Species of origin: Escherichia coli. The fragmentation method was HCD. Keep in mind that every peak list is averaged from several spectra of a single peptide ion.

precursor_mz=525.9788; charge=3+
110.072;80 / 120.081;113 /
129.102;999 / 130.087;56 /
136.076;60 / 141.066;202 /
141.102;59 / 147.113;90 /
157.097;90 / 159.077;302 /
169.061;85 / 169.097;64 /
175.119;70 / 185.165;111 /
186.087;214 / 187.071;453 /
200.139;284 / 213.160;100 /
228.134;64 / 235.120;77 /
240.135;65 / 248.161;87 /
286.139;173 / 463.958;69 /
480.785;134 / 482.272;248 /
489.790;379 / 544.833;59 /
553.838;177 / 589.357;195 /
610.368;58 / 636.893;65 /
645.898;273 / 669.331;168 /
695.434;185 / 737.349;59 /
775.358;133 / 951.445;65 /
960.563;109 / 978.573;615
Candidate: GQ[Deamidated]VLAKPGTIKPHTK
Assignment confidence: almost certain, 99%
Modified residues: deamidation on Q2
Monoisotopic mass: 1574.9144 Da
Share of listed intensity explained: 77%
Peak annotations: 110.072 (imm. H), 129.102 (y1-H2O), 130.087 (y1-NH3), 147.113 (y1), 159.077 (a2), 169.061 (b2-H2O), 185.165 (VL-CO internal), 187.071 (b2), 200.139 (AK internal), 213.160 (VL internal), 235.120 (PH internal), 248.161 (y2), 286.139 (b3), 463.958 (y13^3), 480.785 (y9-H2O^2), 482.272 (y4), 489.790 (y9^2), 544.833 (y10-H2O^2), 553.838 (y10^2), 589.357 (y11^2), 610.368 (y5), 636.893 (y12-H2O^2), 645.898 (y12^2), 960.563 (y9-H2O), 978.573 (y9)